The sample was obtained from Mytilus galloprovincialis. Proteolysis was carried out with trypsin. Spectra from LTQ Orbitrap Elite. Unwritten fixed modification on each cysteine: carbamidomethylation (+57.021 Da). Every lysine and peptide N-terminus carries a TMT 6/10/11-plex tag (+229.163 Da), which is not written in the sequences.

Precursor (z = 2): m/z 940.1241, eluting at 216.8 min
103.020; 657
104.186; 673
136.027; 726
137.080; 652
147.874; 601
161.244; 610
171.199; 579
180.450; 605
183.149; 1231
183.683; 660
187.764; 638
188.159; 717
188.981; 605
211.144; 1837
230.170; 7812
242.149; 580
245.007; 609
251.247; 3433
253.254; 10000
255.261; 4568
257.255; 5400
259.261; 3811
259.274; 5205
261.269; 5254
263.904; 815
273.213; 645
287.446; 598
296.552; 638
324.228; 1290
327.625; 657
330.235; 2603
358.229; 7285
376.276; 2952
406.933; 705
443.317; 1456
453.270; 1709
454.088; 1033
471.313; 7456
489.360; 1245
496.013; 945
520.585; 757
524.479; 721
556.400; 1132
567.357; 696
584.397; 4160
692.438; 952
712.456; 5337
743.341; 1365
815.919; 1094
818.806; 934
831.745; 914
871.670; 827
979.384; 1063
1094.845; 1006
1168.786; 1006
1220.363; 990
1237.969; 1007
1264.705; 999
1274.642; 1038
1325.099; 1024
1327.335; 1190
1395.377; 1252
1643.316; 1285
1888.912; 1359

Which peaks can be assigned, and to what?
376.276 (y1+ +K), 489.360 (y2+ +I), 358.229 (b1+ +Q), 471.313 (b2+ +L), 584.397 (b3+ +L), 712.456 (b4+ +Q), 330.235 (a1+), 443.317 (a2+), 556.400 (a3+), 324.228 (internal-PIL), 453.270 (internal-PILE), 230.170 (whole tag)

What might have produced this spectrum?
1. QLLQPILEILIK - 98%